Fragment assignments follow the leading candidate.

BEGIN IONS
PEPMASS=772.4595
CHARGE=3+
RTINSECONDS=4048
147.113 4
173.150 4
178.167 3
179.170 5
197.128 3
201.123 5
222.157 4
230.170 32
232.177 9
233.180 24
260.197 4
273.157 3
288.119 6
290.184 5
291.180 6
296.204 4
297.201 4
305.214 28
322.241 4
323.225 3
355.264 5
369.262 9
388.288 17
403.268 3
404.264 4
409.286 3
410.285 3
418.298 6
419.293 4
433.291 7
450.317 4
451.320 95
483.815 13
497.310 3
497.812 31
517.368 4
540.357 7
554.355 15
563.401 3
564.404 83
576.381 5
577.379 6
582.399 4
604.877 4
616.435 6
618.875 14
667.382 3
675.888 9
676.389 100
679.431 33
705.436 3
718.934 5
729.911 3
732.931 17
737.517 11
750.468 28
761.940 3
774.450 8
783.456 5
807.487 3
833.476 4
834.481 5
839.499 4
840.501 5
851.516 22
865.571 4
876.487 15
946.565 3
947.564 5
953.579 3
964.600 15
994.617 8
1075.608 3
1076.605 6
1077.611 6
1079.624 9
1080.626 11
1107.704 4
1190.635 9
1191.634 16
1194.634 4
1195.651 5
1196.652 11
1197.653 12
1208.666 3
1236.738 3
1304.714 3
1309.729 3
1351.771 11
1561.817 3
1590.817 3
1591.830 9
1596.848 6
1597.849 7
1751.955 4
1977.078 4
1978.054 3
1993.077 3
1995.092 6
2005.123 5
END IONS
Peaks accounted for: y1 (451.320), y2 (564.404), b1 (737.517), b1++ (369.262), b5 (1107.704), b5++ (554.355), b6 (1236.738), b6++ (618.875), b9++ (761.940), b12++ (876.487), tag ion (305.214)
Top candidate: (+304.21)-K(+304.21)GVVDEQASSAALK(+304.21)
Reliability: 90%
PTMs: a TMTpro tag on the N-terminus, a TMTpro tag on K1 and a TMTpro tag on K14
Chemical formula: C83[13C]21H178N20[15N]6O31
Monoisotopic mass: 2314.3678 Da
Mass error: -4.8 ppm
Cleavages seen: 6 of 13
Neutral mass: 2314.357 Da
Residues the ladder does not order: G2-D5, Q7-S9, S10-A12

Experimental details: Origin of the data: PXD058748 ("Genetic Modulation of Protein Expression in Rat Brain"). The material is from Rattus norvegicus. The sample: material: whole brain. Enzyme: trypsin. Run on Orbitrap Fusion, fragmented with HCD.